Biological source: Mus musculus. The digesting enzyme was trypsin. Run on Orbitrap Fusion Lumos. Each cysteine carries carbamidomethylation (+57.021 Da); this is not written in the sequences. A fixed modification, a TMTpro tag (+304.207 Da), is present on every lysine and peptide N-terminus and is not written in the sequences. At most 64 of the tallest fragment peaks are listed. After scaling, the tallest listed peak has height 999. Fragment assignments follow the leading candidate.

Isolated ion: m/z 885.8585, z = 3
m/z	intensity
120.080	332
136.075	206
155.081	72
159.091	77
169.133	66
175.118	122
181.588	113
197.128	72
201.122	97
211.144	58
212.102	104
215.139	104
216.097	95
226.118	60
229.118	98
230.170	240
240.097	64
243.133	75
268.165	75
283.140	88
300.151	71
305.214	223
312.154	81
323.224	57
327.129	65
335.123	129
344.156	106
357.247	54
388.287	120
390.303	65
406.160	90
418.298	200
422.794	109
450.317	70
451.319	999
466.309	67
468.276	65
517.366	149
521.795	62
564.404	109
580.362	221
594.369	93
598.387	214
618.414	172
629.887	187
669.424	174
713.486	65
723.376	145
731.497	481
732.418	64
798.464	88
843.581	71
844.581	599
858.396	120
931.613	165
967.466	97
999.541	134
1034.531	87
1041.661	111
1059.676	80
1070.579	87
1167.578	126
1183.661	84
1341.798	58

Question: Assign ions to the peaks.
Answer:
y1: 451.319
y2: 598.387
y3: 669.424
y4: 798.464
y6: 999.541
y7: 1070.579
y8: 1183.661
b1: 418.298
b2: 517.366
b3: 618.414
b4: 731.497
b5: 844.581
b6: 931.613
b7: 1059.676
b4-H2O: 713.486
b7-H2O: 1041.661
b10-H2O: 1341.798
a1: 390.303
int TL-H2O: 197.128
int VT: 201.122
int TL: 215.139
int SQ: 216.097
int SQQ: 344.156
imm(F): 120.080
cleaved tag: 305.214

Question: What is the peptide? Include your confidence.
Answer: LVTLISQQATLLASNEAFK [near certain]

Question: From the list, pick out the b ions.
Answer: b1, b2, b3, b4, b5, b6 and b7.

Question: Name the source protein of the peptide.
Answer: B-cell receptor-associated protein 31 (Bcap31, Q61335), residues 119 to 137.